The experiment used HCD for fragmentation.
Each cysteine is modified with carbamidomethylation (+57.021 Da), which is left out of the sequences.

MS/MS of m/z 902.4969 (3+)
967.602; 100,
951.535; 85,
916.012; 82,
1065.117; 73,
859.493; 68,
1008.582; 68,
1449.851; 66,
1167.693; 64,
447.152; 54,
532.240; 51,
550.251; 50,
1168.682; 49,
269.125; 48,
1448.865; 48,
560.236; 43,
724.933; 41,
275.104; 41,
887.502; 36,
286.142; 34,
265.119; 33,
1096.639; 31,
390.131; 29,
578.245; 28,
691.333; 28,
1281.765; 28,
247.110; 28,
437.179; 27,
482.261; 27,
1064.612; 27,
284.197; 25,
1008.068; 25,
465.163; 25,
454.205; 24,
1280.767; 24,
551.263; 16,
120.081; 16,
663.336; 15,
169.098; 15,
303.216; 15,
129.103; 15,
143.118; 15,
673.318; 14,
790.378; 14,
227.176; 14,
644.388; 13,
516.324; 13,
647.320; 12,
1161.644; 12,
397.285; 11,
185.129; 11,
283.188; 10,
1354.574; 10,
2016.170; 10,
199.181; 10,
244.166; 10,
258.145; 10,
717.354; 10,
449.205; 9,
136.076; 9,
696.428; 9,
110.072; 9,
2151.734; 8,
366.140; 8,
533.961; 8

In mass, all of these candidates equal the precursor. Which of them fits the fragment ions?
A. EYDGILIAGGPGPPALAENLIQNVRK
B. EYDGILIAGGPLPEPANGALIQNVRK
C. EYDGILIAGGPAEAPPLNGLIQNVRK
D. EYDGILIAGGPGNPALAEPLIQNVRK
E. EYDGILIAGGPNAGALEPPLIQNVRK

Option D: EYDGILIAGGPGNPALAEPLIQNVRK. Per candidate, the matched b and y ions number 11 for A, 12 for B, 11 for C, 17 for D and 12 for E.

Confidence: confident
Annotated peaks: y8 at 967.60, y19++ at 951.54, y18++ at 916.01, y10 at 1167.69, b4-H2O at 447.15, a5 at 550.25, int PGN at 269.13, y13 at 1448.87, b5-H2O at 560.24, y13++ at 724.93, b2-H2O at 275.10, y17++ at 887.50, int DGI at 286.14, a2 at 265.12, y9 at 1096.64, b3-H2O at 390.13, b5 at 578.25, b6 at 691.33, y11 iso1 at 1281.77, int PALAE at 482.26, y21++ at 1064.61, int GIL at 284.20, y20++ at 1008.07, b4 at 465.16, y11 at 1280.77, a6 at 663.34, int PA at 169.10, y2 at 303.22, y1-H2O at 129.10, b6-H2O at 673.32, int IL at 227.18, y5 at 644.39, y4 at 516.32, int IA at 185.13, int IL-CO at 199.18, int YDGI at 449.21, Imm-Y at 136.08